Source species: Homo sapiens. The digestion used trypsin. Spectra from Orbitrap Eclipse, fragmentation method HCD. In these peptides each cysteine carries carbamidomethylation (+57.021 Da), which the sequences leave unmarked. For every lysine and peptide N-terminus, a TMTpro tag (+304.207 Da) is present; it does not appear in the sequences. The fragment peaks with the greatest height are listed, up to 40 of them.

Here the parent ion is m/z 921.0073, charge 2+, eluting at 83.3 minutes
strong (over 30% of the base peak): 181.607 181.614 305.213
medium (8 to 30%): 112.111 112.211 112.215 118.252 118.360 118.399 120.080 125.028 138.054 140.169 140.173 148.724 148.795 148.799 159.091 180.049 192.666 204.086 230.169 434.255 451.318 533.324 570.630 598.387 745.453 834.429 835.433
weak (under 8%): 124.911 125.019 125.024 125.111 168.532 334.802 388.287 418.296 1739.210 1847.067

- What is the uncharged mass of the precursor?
  Evaluating 2 × (m/z − 1.00728) gives 1840.000 Da.

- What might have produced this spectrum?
  EVWDYVFFK [very high, 99%]

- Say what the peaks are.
  - 120.080: imm F
- 159.091: imm W
- 305.213: cleaved tag
- 434.255: b1
- 451.318: y1
- 533.324: b2
- 598.387: y2
- 745.453: y3
- 834.429: b4